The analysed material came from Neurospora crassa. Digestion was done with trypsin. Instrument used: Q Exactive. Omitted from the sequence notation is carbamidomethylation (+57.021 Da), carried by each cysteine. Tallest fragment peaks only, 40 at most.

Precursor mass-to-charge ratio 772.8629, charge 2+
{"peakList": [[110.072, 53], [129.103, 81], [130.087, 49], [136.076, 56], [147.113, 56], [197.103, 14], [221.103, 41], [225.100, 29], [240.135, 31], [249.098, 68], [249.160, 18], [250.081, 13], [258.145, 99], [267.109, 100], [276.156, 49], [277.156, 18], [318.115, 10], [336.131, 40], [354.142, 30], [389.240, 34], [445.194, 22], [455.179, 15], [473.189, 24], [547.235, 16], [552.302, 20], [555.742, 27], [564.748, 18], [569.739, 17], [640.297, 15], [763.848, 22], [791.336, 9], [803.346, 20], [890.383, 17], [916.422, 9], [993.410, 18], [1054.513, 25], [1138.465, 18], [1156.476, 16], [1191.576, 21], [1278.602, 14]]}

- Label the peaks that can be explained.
  y1 at 147.113; y2 at 276.156; y3 at 389.240; y4 at 552.302; y9 at 1054.513; y10 at 1191.576; y11 at 1278.602; b2 at 267.109; b3 at 354.142; b7 at 791.336; b9 at 993.410; b10 at 1156.476; y1-H2O at 129.103; y1-NH3 at 130.087; y2-H2O at 258.145; b2-H2O at 249.098; b3-H2O at 336.131; b4-H2O at 473.189; b10-H2O at 1138.465; b10-H2O^2 at 569.739; precursor-H2O^2 at 763.848; internal YI-CO at 249.160; internal YI at 277.156; imm(H) at 110.072; imm(Y) at 136.076

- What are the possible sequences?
    EHSHGKDMAYIEK (99%)